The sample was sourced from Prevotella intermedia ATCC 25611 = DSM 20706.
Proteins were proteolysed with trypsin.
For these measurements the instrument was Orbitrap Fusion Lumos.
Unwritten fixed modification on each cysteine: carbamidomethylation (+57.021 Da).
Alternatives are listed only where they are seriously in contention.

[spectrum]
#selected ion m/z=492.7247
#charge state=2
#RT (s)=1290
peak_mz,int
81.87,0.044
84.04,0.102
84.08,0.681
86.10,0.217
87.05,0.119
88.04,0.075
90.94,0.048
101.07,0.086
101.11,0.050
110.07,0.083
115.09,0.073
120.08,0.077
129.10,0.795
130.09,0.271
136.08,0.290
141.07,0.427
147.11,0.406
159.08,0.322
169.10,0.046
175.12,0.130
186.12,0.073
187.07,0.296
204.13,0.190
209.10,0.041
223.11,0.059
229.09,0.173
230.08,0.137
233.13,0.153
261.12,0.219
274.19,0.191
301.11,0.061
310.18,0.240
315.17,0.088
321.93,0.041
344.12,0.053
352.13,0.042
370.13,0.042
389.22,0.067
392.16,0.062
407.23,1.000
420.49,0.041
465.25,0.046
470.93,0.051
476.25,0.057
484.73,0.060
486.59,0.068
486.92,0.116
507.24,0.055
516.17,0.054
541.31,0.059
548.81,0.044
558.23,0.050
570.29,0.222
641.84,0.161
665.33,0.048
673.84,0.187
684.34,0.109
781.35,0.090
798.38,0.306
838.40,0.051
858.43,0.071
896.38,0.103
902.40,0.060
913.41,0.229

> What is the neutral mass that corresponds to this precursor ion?
Result 983.435 Da; calc: (m/z − 1.00728) × 2.

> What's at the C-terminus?
Lysine, symbol K.

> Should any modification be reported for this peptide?
None.

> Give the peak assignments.
K-NH3 immonium	84.08
N immonium	87.05
D immonium	88.04
K immonium	101.11
y1-H2O	129.10
y1-NH3	130.09
Y immonium	136.08
y1	147.11
a2	159.08
b2	187.07
b3	301.11
y2	310.18
internal-DNN	344.12
y3-H2O	389.22
internal-NNY	392.16
y3	407.23
y4	570.29
y5	684.34
y6-NH3	781.35
y6	798.38
y7-NH3	896.38
y7	913.41

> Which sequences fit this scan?
ADNNYPYK (confident, 99%)

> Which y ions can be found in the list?
y1, y2, y3, y4, y5, y6 and y7.